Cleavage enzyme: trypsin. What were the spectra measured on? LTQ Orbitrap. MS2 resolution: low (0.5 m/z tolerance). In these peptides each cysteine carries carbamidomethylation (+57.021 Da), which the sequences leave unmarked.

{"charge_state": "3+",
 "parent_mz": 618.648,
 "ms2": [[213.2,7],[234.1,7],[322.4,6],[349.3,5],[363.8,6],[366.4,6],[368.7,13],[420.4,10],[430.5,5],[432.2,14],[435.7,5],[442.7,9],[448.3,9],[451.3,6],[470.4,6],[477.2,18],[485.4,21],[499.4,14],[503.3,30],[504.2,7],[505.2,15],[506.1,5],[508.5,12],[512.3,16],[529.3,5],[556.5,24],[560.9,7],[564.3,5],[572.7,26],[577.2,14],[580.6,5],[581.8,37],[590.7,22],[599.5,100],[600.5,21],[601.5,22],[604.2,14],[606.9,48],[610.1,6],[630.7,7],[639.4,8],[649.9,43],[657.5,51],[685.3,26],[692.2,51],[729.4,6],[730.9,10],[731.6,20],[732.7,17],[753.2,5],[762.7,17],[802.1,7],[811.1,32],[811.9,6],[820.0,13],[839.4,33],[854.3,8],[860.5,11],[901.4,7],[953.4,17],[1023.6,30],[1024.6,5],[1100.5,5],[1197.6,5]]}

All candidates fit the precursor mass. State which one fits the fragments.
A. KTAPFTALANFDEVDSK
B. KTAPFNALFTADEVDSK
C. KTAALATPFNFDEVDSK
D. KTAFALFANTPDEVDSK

Which one? C, KTAALATPFNFDEVDSK. Number of matched b and y ions: 19 for A, 12 for B, 25 for C and 10 for D.

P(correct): 0.99
Marked peaks:
ion	m/z
b2-NH3	213.2
y2	234.1
y3	349.3
b8-H2O 2+	368.7
y7 2+	420.4
y4	448.3
b9 2+	451.3
y8 2+	477.2
b5	485.4
b10-H2O 2+	499.4
b10 2+	508.5
b6	556.5
y5	577.2
b11 2+	581.8
y10 2+	599.5
b12 2+ or b7-H2O	639.4
y11 2+	649.9
b7	657.5
y12 2+	685.3
y6	692.2
b15-H2O 2+	802.1
b15 2+	811.1
y7	839.4
b9	901.4
y8	953.4
y9	1100.5
y10	1197.6